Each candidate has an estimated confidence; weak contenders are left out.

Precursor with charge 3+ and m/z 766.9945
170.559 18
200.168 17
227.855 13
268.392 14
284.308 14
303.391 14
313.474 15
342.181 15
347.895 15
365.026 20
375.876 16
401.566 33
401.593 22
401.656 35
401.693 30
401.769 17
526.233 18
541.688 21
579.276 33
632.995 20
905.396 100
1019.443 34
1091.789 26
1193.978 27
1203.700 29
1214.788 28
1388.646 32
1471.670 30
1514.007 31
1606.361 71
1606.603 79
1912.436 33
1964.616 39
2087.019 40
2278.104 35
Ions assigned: 342.181 [b3], 579.276 [y5], 905.396 [y8], 1019.443 [y9]
Candidate sequences:
1. VNQYDSHNNAHNPNDSETSR [tentative]
Measured neutral mass: 2297.962 Da

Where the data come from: Sample species: Schistosoma mansoni. Experimental condition: material: esophageal fragment of adult worm; time: adult, 45 days after mouse infection. The peptides come from proteins digested with trypsin. Acquisition instrument: Q Exactive HF.